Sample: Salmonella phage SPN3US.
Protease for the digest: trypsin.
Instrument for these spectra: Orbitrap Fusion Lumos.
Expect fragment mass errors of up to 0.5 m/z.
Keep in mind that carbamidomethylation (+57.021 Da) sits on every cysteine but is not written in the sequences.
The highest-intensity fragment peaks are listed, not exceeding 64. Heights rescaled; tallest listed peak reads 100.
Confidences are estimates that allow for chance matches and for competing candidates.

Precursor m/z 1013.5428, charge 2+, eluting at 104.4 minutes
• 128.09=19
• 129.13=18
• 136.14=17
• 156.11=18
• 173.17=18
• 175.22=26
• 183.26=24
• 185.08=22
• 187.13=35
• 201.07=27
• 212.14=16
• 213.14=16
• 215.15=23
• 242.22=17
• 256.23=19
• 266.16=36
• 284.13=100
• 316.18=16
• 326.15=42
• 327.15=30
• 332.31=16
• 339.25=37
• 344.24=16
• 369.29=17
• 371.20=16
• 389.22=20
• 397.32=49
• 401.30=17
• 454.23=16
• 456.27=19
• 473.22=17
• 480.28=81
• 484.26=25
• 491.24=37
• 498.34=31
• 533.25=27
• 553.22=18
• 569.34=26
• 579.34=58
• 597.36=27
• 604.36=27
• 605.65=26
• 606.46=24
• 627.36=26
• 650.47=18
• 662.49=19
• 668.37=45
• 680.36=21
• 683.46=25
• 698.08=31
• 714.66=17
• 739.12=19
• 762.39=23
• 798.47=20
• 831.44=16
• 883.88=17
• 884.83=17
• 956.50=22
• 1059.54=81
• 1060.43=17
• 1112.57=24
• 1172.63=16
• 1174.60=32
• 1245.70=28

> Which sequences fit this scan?
(ac)-LQLTVAIADPTAWIAEGSK
Reliability: 0.90
Lower-ranked matches: none in contention

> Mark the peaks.
y5	491.24
y6 +I	604.36
y10	1059.54
y11 +D	1174.60
y12 +A	1245.70
b1 +(ac)-L	156.11
b2 +Q	284.13
b3 +L	397.32
b4 +T	498.34
b5 +V	597.36
b6 +A	668.37
y5-H2O	473.22
b2-H2O	266.16
b4-H2O	480.28
b5-H2O	579.34
b6-H2O	650.47
a1	128.09
a2	256.23
a3	369.29
a5	569.34
y10 13C	1060.43

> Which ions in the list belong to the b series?
b1, b2, b3, b4, b5 and b6.

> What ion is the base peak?
That peak, m/z 284.13, is b2: the first 2 residues (LQ), charge 1+.

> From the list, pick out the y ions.
y5, y6, y10, y11 and y12.

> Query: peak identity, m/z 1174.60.
The peak at m/z 1174.60 belongs to y11, i.e. the last 11 residues (DPTAWIAEGSK), charge 1+.